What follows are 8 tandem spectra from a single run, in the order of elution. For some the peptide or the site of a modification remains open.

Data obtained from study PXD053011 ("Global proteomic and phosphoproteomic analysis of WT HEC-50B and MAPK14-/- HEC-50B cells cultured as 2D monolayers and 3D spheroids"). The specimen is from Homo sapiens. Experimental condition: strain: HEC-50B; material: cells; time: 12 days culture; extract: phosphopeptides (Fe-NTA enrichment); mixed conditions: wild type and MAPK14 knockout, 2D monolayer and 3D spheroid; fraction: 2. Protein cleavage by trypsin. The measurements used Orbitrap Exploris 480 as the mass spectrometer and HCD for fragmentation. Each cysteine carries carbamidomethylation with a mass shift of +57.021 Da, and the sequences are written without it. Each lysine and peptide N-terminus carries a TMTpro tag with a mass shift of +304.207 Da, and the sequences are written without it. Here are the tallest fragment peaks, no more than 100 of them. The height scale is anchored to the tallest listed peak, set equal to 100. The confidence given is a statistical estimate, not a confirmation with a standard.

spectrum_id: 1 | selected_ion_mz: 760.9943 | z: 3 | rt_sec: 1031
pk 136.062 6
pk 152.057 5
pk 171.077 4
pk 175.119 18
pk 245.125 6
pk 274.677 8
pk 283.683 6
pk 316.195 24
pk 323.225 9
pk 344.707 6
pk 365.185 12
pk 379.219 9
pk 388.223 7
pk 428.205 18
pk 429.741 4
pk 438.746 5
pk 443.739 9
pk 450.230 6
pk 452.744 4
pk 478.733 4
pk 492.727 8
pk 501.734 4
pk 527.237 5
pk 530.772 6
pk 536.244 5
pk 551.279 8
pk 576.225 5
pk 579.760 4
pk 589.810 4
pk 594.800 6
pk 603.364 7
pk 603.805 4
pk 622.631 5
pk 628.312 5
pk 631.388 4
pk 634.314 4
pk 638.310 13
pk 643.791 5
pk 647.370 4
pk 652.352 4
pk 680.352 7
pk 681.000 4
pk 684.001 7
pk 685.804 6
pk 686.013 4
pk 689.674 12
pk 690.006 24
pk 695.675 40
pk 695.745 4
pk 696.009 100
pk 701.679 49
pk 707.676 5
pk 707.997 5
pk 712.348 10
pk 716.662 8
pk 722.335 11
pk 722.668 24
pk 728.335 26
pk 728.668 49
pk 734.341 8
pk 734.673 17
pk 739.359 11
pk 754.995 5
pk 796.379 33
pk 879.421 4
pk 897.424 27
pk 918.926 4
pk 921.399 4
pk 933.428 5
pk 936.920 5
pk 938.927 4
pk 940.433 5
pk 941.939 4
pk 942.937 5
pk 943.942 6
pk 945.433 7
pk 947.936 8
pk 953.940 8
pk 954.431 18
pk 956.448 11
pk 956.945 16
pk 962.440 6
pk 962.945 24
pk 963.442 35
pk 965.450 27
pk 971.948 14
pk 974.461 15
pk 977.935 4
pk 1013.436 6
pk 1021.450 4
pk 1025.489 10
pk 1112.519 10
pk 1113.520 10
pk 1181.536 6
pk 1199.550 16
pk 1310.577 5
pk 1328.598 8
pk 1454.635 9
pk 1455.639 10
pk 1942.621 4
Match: S(+79.97)RTGS(+79.97)ESSQTGTSTTSSR (confidence 0.55) or SRT(+79.97)GS(+79.97)ESSQTGTSTTSSR (confidence 0.40)
Measured neutral mass: 2279.961 Da
Fragment annotation for the first candidate: parent-H3PO4^3 isotope = 728.668, y8 = 796.379, y9 = 897.424, parent-H3PO4^3 = 728.335, b3-H3PO4^2 = 316.195, b5-H3PO4^2 = 428.205, y1 = 175.119, y12 = 1199.550, y6 = 638.310, b3^2 = 365.185, y7-NH3 = 722.335, y7 = 739.359, y10 = 1025.489, y15-H3PO4 isotope = 1455.639, y11 isotope = 1113.520, y11 = 1112.519, y15-H3PO4 = 1454.635, y13 = 1328.598, y5 = 551.279, b6-H3PO4^2 = 492.727, y4 = 450.230, b4-H3PO4^2 = 344.707, y2-NH3 = 245.125, y12-H2O = 1181.536, b2 = 628.312, y13-H2O = 1310.577, parent-H2O^3 = 754.995, b7-H2O^2 = 576.225, b7-H3PO4^2 = 536.244, b9-H3PO4^2 = 643.791, y9-H2O = 879.421, b3-H3PO4 = 631.388, b8-H3PO4^2 = 579.760

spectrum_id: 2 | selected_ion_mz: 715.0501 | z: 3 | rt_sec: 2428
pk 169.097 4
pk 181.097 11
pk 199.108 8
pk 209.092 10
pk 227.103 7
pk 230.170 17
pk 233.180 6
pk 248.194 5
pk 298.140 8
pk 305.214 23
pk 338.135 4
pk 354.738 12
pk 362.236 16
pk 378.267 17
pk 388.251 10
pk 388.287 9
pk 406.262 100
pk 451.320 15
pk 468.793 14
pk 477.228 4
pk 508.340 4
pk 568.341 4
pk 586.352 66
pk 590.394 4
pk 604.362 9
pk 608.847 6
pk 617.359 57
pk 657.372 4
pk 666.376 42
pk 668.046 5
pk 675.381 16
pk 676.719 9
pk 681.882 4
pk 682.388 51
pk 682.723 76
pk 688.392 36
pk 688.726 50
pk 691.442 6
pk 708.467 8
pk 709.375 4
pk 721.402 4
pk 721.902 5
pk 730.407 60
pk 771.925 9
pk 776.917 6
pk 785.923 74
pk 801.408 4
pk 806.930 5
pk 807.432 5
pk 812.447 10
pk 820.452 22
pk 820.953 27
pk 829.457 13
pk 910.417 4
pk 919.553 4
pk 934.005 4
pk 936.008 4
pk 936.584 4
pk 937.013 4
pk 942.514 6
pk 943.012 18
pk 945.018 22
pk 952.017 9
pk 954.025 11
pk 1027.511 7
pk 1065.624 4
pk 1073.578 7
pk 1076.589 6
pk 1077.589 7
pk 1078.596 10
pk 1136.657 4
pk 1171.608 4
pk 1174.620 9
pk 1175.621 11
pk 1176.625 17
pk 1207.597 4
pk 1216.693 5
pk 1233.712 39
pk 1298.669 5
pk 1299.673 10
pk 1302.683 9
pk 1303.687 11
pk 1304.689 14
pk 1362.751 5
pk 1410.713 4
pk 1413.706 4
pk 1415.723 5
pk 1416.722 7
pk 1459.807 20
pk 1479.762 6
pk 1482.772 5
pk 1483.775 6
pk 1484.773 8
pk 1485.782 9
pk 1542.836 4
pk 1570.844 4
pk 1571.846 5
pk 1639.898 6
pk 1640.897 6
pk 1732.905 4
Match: TPT(+79.97)PEPAEVETRK (confidence 0.99)
Chemical formula: C78[13C]14H154N19[15N]4O32P; Bond coverage: 9 of 12; Measured neutral mass: 2142.128 Da
Fragment annotation: b1 = 406.262, parent-H3PO4^3 isotope = 682.723, b3-H3PO4 = 586.352, y10^2 = 730.407, y8^2 = 617.359, parent-H3PO4^3 = 682.388, y8 = 1233.712, y12-H3PO4^2 isotope = 820.953, whole tag = 305.214, y12-H3PO4^2 = 820.452, y10 = 1459.807, a1 = 378.267, y1 = 451.320, y5^2 = 468.793, y3^2 = 354.738, int. PE-H2O = 209.092, b5-H3PO4 = 812.447, y11-H3PO4^2 = 771.925, y3 = 708.467, int. EPA = 298.140, int. PE-CO = 199.108, int. PE = 227.103, y12-H3PO4 isotope = 1640.897, y8-NH3^2 = 608.847, y12-H3PO4 = 1639.898, y3-NH3 = 691.442, y10-H2O^2 isotope = 721.902, y9 = 1362.751, y8-NH3 = 1216.693, y5-NH3 = 919.553, parent-NH3^3 = 709.375, y6 = 1065.624, int. PA = 169.097, b5 = 910.417, y10-H2O^2 = 721.402, y7 = 1136.657, y9^2 = 681.882, y11-H3PO4 = 1542.836, y2-NH3 = 590.394, y5 = 936.584

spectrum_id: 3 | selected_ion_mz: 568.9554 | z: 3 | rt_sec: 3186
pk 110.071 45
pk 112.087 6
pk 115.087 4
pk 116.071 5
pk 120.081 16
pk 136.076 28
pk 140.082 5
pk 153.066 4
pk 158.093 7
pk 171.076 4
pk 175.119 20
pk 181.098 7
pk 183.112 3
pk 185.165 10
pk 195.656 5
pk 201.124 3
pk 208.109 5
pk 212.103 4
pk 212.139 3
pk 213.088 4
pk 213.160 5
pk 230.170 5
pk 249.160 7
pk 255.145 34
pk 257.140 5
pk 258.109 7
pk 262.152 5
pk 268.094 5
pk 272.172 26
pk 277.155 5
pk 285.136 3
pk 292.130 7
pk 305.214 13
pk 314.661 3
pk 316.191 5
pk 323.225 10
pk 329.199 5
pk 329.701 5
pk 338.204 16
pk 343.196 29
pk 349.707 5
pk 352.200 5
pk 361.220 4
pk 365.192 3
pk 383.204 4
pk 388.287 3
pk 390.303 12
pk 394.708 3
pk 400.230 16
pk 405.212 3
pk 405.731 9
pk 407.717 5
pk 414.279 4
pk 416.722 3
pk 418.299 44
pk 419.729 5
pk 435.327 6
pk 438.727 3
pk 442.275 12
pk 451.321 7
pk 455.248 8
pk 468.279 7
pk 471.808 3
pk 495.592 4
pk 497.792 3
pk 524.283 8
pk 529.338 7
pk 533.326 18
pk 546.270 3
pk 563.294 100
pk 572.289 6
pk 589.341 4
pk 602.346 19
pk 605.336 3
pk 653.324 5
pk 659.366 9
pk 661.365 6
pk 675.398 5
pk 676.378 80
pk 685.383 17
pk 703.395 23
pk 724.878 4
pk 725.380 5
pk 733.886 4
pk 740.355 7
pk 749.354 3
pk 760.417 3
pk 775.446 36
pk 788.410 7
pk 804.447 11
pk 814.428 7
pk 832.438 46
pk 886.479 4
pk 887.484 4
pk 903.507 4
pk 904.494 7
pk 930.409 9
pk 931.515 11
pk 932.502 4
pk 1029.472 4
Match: IDS(+79.97)TEVIYQPR (confidence 0.90) or IDST(+79.97)EVIYQPR (confidence 0.10)
Chemical formula: C66[13C]7H119N16[15N]2O26P; Bond coverage: 9 of 10; Measured neutral mass: 1703.844 Da
Fragment annotation for the first candidate: y4 = 563.294, y5 = 676.378, b5-H3PO4 = 832.438, b1 = 418.299, y6 = 775.446, y2-NH3 = 255.145, imm. Y = 136.076, y2 = 272.172, b4-H3PO4 = 703.395, y1 = 175.119, b3-H3PO4 = 602.346, b2 = 533.326, y3 = 400.230, whole tag = 305.214, a1 = 390.303, b6-H3PO4 = 931.515, int. VI-CO = 185.165, b5 = 930.409, int. YQ = 292.130, int. IY-CO = 249.160, y1-NH3 = 158.093, y7 = 904.494, imm. R-NH3 = 112.087, int. VI = 213.160, int. IY = 277.155, y3-NH3 = 383.204, y7-H2O isotope = 887.484, y7-H2O = 886.479, int. IYQ = 405.212, y4-NH3 = 546.270

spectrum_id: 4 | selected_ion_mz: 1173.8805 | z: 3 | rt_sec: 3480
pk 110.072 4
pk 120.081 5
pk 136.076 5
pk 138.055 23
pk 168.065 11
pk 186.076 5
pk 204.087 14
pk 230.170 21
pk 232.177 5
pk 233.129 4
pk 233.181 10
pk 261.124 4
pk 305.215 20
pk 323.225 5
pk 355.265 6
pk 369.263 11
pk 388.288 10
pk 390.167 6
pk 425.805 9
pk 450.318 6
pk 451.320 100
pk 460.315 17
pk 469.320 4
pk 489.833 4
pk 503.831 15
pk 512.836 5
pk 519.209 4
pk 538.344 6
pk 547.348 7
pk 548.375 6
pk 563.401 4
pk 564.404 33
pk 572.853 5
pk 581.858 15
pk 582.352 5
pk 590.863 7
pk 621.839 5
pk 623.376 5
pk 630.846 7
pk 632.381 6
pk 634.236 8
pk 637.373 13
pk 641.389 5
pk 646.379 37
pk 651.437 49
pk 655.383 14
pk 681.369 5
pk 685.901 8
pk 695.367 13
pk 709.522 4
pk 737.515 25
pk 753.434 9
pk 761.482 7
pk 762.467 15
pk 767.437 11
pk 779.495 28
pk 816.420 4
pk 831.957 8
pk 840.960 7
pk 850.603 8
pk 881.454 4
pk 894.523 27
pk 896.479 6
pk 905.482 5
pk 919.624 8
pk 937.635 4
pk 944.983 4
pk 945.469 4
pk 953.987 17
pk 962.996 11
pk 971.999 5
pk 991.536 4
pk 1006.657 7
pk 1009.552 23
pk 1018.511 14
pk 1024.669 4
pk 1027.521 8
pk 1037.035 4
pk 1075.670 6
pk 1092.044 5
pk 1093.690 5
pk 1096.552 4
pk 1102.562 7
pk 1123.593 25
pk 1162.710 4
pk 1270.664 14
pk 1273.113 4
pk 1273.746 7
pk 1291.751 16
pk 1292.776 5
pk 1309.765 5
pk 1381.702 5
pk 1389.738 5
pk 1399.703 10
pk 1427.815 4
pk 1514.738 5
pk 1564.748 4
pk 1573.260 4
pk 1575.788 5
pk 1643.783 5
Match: KLSSS(+79.97)SEPY(+79.97)EEDEFNDDQSIK (confidence 0.25) or KLSSS(+79.97)S(+79.97)EPYEEDEFNDDQSIK (confidence 0.25) or KLSS(+79.97)SSEPY(+79.97)EEDEFNDDQSIK (confidence 0.15) or KLSS(+79.97)SS(+79.97)EPYEEDEFNDDQSIK (confidence 0.15) or anything else (confidence 0.20)
Measured neutral mass: 3518.620 Da
Fragment annotation for the first candidate: y1 = 451.320, y3 = 651.437, y2 = 564.404, y4 = 779.495, y5 = 894.523, y7 = 1123.593, b1 = 737.515, y6 = 1009.552, whole tag = 305.215, b3-H2O^2 = 460.315, b4-H2O^2 = 503.831, y4-NH3 = 762.467, b7-H3PO4^2 = 655.383, y8 = 1270.664, b7-H2O^2 = 695.367, b1^2 = 369.263, y9 = 1399.703, b2^2 = 425.805, b2 = 850.603, b3-H2O = 919.624, b5-H3PO4^2 = 547.348, b6-H2O^2 = 630.846, b4-H2O = 1006.657, y4-H2O = 761.482, b6-H3PO4^2 = 590.863, y11 = 1643.783, b4^2 = 512.836, y10 = 1514.738, y9-H2O = 1381.702, imm. F = 120.081, b5-H3PO4 = 1093.690, b7-H3PO4 = 1309.765, imm. Y = 136.076, b7-H2O = 1389.738, a1 = 709.522, b3 = 937.635, y6-H2O = 991.536, b4 = 1024.669, b3^2 = 469.320

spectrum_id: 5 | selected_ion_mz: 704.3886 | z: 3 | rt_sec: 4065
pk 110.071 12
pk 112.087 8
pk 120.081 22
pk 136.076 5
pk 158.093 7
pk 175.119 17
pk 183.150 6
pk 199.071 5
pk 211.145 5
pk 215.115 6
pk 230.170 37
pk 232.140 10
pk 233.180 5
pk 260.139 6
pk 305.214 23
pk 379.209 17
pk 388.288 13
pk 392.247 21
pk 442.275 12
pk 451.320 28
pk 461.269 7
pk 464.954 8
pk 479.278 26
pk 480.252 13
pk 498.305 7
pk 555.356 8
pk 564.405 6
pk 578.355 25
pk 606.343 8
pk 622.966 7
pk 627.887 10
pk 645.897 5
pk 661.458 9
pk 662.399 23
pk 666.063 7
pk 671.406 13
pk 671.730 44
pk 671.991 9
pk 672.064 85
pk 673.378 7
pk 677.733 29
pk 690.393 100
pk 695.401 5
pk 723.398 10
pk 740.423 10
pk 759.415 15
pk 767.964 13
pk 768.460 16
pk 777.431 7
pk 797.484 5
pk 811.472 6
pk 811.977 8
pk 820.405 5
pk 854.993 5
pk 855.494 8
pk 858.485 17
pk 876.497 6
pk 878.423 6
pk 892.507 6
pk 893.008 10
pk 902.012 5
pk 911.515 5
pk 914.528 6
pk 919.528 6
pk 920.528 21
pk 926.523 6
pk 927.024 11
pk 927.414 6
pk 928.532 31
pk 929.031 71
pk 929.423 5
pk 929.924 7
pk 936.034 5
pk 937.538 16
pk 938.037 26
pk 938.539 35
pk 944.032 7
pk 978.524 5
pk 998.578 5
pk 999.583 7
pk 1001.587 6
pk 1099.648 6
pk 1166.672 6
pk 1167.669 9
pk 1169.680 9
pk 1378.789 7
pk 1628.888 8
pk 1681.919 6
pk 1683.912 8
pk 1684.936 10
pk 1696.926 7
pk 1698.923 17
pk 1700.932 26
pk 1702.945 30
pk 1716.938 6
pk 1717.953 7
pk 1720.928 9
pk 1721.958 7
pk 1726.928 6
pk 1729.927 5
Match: SSPFKVS(+79.97)PLTFGR (confidence 0.99)
Chemical formula: C82[13C]14H154N19[15N]4O27P; Bond coverage: 10 of 12; Measured neutral mass: 2110.144 Da
Fragment annotation: y6 = 690.393, parent-H3PO4^3 isotope = 672.064, parent-H3PO4^3 = 671.730, b2 = 479.278, b5^2 = 578.355, b7-H3PO4^2 = 662.399, whole tag = 305.214, imm. F = 120.081, b1 = 392.247, y3 = 379.209, y1 = 175.119, y8-H3PO4 = 858.485, y11-H3PO4^2 isotope = 768.460, y7-H3PO4 = 759.415, y11-H3PO4^2 = 767.964, y4 = 480.252, b4 = 723.398, b6^2 = 627.887, y2 = 232.140, y12-H3PO4^2 isotope = 811.977, imm. R-NH3 = 112.087, y1-NH3 = 158.093, b2-H2O = 461.269, y2-NH3 = 215.115, y12-H3PO4^2 = 811.472, a4 = 695.401, y9-H3PO4^2 = 645.897

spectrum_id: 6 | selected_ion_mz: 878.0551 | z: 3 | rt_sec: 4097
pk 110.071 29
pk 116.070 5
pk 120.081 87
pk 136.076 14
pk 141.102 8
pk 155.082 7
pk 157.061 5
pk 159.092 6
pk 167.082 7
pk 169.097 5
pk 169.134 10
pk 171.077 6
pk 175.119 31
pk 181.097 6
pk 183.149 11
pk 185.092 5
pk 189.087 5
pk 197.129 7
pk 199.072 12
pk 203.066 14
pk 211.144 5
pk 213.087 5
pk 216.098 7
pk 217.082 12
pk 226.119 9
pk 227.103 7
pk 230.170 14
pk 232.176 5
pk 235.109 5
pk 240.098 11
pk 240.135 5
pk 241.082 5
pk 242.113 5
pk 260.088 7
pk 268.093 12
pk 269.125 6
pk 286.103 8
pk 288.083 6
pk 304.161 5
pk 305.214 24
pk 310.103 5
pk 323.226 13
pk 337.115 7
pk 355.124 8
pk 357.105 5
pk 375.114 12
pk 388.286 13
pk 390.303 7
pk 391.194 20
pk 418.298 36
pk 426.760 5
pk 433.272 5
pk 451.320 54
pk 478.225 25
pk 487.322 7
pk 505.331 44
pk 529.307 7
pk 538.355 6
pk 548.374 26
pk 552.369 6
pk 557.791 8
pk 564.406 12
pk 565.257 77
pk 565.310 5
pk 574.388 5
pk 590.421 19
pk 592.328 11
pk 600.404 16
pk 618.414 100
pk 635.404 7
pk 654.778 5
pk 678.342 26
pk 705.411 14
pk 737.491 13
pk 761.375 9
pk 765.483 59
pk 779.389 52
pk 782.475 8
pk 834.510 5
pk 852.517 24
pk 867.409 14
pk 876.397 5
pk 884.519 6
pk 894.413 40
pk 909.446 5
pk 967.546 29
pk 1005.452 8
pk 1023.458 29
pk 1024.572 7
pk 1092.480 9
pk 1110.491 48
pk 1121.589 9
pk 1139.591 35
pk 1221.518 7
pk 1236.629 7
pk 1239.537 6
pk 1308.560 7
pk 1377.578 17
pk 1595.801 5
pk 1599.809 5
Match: LSLFSDGDSS(+79.97)ESEDTLSSSER (confidence 0.75) or LSLFSDGDS(+79.97)SESEDTLSSSER (confidence 0.20)
Measured neutral mass: 2631.143 Da
Fragment annotation for the first candidate: b3 = 618.414, imm. F = 120.081, y5 = 565.257, b4 = 765.483, y7 = 779.389, y10 = 1110.491, b2 = 505.331, y8 = 894.413, b1 = 418.298, b8 = 1139.591, y1 = 175.119, y9 = 1023.458, b6 = 967.546, y6 = 678.342, y4 = 478.225, b5 = 852.517, whole tag = 305.214, y3 = 391.194, a3 = 590.421, b3-H2O = 600.404, int. SD = 203.066, a4 = 737.491, int. ES-H2O = 199.072, int. SDGD = 375.114, int. ES = 217.082, y10-H2O = 1092.480, y7-H2O = 761.375, b8-H2O = 1121.589, y9-H2O = 1005.452, b7 = 1024.572, a1 = 390.303, y12-H3PO4 = 1308.560, y11-H2O = 1221.518, b2-H2O = 487.322, int. SDG = 260.088, int. DGD = 288.083, y11 = 1239.537, y12-H3PO4^2 = 654.778, int. FS = 235.109, y2 = 304.161, int. ES-CO = 189.087, b5-H2O = 834.510

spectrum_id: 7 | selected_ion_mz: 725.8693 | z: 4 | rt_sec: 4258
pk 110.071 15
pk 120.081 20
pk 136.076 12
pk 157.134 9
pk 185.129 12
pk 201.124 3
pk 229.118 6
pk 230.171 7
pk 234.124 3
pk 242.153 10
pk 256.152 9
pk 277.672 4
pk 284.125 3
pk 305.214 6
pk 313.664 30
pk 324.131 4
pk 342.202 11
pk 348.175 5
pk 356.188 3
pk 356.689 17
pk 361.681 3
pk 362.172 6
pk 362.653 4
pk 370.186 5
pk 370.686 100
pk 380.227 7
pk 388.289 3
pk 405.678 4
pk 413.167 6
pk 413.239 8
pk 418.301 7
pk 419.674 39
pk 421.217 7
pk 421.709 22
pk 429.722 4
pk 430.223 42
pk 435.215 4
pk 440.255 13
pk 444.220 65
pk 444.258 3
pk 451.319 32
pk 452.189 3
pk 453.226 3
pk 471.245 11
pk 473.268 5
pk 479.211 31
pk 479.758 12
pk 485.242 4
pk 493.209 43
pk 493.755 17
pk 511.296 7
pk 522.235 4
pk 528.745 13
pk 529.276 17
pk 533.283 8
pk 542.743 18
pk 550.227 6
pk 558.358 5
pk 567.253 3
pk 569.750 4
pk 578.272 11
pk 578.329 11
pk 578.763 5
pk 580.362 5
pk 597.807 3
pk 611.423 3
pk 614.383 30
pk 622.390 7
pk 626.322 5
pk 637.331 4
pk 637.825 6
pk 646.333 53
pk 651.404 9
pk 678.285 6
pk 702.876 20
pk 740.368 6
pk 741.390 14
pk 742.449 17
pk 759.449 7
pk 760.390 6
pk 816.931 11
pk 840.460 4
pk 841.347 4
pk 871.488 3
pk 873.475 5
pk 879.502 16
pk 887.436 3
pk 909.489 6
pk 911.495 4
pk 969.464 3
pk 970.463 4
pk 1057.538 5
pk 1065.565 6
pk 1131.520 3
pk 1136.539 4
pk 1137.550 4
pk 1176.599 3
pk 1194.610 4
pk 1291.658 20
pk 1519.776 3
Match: S(+79.97)HNDFVAILDLPEGEHQYK (confidence 0.90) or S(+79.97)HDNFVAILDLPEGEHQYK (confidence 0.10)
Chemical formula: C115[13C]14H197N28[15N]4O41P; Bond coverage: 14 of 18; Measured neutral mass: 2899.448 Da
Fragment annotation for the first candidate: b4-H3PO4^2 = 370.686, a1 = 444.220, y8^2 = 646.333, b5^2 = 493.209, b4^2 = 419.674, y1 = 451.319, y2 = 614.383, y9^2 = 702.876, imm. F = 120.081, y8 = 1291.658, b6^2 = 542.743, y3 = 742.449, b7-H3PO4^2 = 529.276, b6-H3PO4^2 = 493.755, y4 = 879.502, imm. H = 110.071, y4^2 = 440.255, imm. Y = 136.076, int. AI = 185.129, int. ILD = 342.202, y11^2 = 816.931, int. AI-CO = 157.134, b2-H3PO4^2 = 256.152, int. AILD = 413.239, y6^2 = 533.283, b2-H3PO4 = 511.296, int. PEGE = 413.167, whole tag = 305.214, y6 = 1065.565, int. DFV = 362.172, int. LD = 229.118, y10^2 = 760.390, int. PEGEHQ = 678.285, b4-H3PO4 = 740.368, int. PEGEH = 550.227, y8-NH3^2 = 637.825, y12^2 = 873.475, b7-H3PO4 = 1057.538, b7-NH3^2 = 569.750, y8-H2O^2 = 637.331, y7 = 1194.610, int. GEH = 324.131, int. PEG = 284.125, b5-H3PO4 = 887.436, y7-H2O = 1176.599, y7^2 = 597.807, int. LD-CO = 201.124, y10 = 1519.776, int. GEHQ = 452.189

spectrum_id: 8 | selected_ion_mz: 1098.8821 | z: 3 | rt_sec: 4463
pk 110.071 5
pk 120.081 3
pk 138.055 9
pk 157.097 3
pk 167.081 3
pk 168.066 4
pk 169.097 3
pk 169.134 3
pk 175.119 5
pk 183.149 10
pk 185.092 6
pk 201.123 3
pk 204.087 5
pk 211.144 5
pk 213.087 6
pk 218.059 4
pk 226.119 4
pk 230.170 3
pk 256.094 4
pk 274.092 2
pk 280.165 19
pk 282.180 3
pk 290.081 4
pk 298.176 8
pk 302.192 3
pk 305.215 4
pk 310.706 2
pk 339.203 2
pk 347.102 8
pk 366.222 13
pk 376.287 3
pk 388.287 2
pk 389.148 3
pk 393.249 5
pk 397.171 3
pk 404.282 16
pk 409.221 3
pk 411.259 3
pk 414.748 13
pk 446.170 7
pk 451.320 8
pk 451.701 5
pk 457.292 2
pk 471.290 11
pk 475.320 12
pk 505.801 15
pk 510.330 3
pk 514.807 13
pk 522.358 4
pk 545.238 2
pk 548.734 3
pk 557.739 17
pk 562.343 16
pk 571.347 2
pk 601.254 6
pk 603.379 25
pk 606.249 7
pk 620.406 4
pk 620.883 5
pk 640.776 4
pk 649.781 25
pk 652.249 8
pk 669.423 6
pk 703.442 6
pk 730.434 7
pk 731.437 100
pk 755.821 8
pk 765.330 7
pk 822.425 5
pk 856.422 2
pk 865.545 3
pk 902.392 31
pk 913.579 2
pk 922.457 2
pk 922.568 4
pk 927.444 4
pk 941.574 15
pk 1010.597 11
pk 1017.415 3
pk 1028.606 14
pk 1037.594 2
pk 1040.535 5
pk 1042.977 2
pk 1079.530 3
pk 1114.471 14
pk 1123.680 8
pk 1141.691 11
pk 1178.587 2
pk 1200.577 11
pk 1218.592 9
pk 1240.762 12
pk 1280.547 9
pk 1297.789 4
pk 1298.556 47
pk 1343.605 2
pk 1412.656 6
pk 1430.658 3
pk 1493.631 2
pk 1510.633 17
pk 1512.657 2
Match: VAQQPLSLVGCEVVPDPSPDHLY(+79.97)SFR (confidence 0.99)
Chemical formula: C138[13C]7H226N35[15N]2O46PS; Bond coverage: 19 of 25; Measured neutral mass: 3293.624 Da
Fragment annotation: b4 = 731.437, y10 = 1298.556, y6 = 902.392, b3 = 603.379, y10^2 = 649.781, int. PLS-H2O = 280.165, y8^2 = 557.739, y12 = 1510.633, b1 = 404.282, b6 = 941.574, b7 = 1028.606, y8 = 1114.471, b2 = 475.320, b9 = 1240.762, b7-H2O = 1010.597, b8 = 1141.691, int. PL-CO = 183.149, y10-H2O = 1280.547, int. PLS = 298.176, y4 = 652.249, int. GCE = 347.102, y12^2 = 755.821, b8-H2O = 1123.680, int. VGCE = 446.170, y5 = 765.330, int. PS = 185.092, int. PD = 213.087, y9^2 = 601.254, a4 = 703.442, imm. H = 110.071, int. PL = 211.144, y1 = 175.119, y6^2 = 451.701, int. GC = 218.059, int. QP = 226.119, y10-H2O^2 = 640.776, int. CE = 290.081, whole tag = 305.215, b10 = 1297.789, y3 = 409.221, imm. F = 120.081, int. CEV = 389.148, int. VG = 157.097, int. PLSLV = 510.330, y7 = 1017.415, y8-H2O^2 = 548.734, int. PS-H2O = 167.081, int. PDPS = 397.171, a1 = 376.287, int. LS = 201.123, int. PLSL = 411.259, a6 = 913.579, int. QPL = 339.203